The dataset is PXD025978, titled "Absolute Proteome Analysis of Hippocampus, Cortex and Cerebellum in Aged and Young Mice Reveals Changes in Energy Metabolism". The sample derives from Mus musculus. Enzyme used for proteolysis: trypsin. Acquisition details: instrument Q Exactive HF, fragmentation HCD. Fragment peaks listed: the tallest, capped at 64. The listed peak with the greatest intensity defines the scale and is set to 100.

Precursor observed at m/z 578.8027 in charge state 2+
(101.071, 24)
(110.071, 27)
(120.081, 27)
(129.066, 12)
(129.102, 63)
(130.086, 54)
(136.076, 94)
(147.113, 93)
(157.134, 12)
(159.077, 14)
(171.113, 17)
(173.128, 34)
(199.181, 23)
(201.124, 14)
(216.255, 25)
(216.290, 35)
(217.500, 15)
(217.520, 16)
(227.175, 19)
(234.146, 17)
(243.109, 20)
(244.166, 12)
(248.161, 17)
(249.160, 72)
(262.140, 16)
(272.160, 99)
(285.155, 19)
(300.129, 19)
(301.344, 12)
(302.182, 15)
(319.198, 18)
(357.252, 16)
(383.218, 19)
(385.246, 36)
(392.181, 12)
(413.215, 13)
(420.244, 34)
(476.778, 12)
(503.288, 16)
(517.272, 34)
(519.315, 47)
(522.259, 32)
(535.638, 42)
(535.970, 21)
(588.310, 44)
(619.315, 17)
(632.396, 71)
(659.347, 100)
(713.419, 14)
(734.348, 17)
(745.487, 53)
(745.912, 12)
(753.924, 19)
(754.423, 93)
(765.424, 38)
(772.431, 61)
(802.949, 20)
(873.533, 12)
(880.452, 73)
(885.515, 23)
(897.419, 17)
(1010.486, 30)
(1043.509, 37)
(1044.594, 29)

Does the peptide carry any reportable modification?
No, none to report.

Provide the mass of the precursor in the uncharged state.
The neutral mass is 1155.591 Da, from (m/z − 1.00728) × 2.

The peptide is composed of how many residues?
Length: 9 residues.

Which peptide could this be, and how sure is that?
LYDLRSFDK [0.99]

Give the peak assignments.
136.076 is Imm-Y, 147.113 is y1, 880.452 is y7, 249.160 is a2, 129.102 is y1-H2O, 130.086 is y1-NH3, 765.424 is y6, 1043.509 is y8, 522.259 is y8++, 1010.486 is b8, 120.081 is Imm-F, 383.218 is y6++, 262.140 is y2, 392.181 is b3
Likely also present: TGLLIAAGGGGAAK, charge 2, m/z 578.84; its peaks: 159.077 is b2, 272.160 is b3, 385.246 is b4, 517.272 is y7, 588.310 is y8, 659.347 is y9, 772.431 is y10, 885.515 is y11